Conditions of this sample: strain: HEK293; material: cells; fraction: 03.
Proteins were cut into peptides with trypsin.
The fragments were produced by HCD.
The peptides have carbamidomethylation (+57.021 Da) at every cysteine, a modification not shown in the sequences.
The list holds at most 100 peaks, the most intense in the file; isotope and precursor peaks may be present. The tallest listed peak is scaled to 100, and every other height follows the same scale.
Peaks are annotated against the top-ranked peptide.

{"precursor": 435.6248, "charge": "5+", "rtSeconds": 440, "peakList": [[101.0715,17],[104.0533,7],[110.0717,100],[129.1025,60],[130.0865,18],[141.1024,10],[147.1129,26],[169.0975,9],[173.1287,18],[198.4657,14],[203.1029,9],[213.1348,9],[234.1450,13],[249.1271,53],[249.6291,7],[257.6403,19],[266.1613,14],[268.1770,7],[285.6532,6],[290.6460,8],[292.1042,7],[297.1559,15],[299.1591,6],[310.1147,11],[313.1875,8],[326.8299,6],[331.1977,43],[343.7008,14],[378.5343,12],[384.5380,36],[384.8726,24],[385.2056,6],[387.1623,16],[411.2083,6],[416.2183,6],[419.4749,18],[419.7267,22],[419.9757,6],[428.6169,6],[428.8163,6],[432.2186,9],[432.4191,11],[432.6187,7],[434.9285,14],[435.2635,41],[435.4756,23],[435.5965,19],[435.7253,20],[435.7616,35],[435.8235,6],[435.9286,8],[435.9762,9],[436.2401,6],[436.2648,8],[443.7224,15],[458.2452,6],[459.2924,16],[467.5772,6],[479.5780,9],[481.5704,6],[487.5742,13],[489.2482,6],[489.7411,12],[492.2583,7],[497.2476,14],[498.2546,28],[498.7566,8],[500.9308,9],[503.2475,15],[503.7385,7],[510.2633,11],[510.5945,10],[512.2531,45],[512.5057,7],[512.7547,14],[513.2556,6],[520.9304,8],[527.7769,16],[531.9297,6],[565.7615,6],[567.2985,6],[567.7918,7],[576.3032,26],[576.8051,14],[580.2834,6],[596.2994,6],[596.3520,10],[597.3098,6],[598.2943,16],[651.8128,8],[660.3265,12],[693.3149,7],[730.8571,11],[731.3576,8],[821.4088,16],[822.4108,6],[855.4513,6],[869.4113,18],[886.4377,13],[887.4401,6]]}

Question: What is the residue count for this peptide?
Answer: Residue count: 19.

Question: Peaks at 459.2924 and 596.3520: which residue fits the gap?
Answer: The interval measures 137.0596 and matches histidine (H), residue mass 137.0589.

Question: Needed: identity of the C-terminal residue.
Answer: Lysine, symbol K.

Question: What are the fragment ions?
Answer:
  147.11 y1
  234.15 y2
  331.20 y3
  459.29 y4
  596.35 y5
  855.45 y7
  492.26 y8++
  527.78 y9++
  576.30 y10++
  384.54 y10+++
  730.86 y13++
  487.57 y13+++
  257.64 b4++
  886.44 b8
  443.72 b8++
  512.25 b9++
  596.30 b11++
  660.33 b12++
  129.10 y1-H2O
  130.09 y1-NH3
  313.19 y3-H2O
  567.30 y10-H2O++
  567.79 y10-NH3++
  268.18 b2-NH3
  497.25 b4-NH3
  249.13 b4-NH3++
  598.29 b5-NH3
  299.16 b5-H2O++
  869.41 b8-NH3
  503.25 b9-H2O++
  503.74 b9-NH3++
  651.81 b12-NH3++
  432.22 precursor-NH3^5
  141.10 int PA-CO
  169.10 int PA
  266.16 int HK
  297.16 int PAQ
  310.11 int GDH
  693.31 int PAQMQH
  101.07 Imm-Q
  104.05 Imm-M
  110.07 Imm-H
  249.63 b4-NH3++ isotope
  384.87 y10+++ isotope
  385.21 y10+++ 2nd isotope
  432.42 precursor-NH3^5 isotope
  432.62 precursor-NH3^5 2nd isotope
  512.75 b9++ isotope
  513.26 b9++ 2nd isotope
  576.81 y10++ isotope
  731.36 y13++ isotope
  887.44 b8 isotope

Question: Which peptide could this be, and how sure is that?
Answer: {"KRNDTVGDHPAQMQHKPSK": "confident, 99%"}